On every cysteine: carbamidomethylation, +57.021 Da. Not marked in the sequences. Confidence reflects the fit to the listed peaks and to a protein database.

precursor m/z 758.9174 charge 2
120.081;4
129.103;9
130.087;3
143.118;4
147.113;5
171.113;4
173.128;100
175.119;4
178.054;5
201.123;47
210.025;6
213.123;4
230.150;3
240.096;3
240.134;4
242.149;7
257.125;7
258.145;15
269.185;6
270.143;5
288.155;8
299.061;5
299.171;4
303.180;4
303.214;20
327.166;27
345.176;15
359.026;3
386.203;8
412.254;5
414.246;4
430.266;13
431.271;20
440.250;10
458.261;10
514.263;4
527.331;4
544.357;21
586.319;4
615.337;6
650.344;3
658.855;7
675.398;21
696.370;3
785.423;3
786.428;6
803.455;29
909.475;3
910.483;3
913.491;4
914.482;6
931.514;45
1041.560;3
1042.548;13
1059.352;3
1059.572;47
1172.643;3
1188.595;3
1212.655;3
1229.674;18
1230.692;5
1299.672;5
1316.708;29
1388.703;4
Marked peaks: {"147.113": "y1", "303.214": "y2", "431.271": "y3", "544.357": "y4", "675.398": "y5", "803.455": "y6", "931.514": "y7", "1059.572": "y8", "1229.674": "y10", "615.337": "y10++", "1316.708": "y11", "658.855": "y11++", "201.123": "b2", "288.155": "b3", "345.176": "b4", "458.261": "b5", "586.319": "b6", "129.103": "y1-H2O", "130.087": "y1-NH3", "414.246": "y3-NH3", "527.331": "y4-NH3", "786.428": "y6-NH3", "914.482": "y7-NH3", "1042.548": "y8-NH3", "1212.655": "y10-NH3", "1299.672": "y11-NH3", "650.344": "y11-NH3++", "270.143": "b3-H2O", "327.166": "b4-H2O", "440.250": "b5-H2O", "696.370": "b7-H2O", "173.128": "a2", "430.266": "a5", "143.118": "int(GL-CO)", "171.113": "int(GL)", "240.134": "int(LSG-H2O)", "242.149": "int(LQ)", "257.125": "int(QQ)", "258.145": "int(LSG)", "299.171": "int(GLQ)", "386.203": "int(SGLQ)"}
Hits:
1. SLSGLQQQMLQRK | 0.99
Modified residues: none
Formula: C63H113N21O20S
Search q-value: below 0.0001
Protein match: Uncharacterized protein (LtaPh_0704600, A0A640K9I7)
Residues: 58-70
Observed mass: 1515.820 Da
Stretches of unproven order: S1-L2

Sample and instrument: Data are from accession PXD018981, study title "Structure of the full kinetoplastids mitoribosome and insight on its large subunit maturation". Organisms in this study: Leishmania tarentolae and Trypanosoma cruzi cruzi. The proteins had been digested by trypsin. Instrument: Q Exactive; fragmentation: HCD.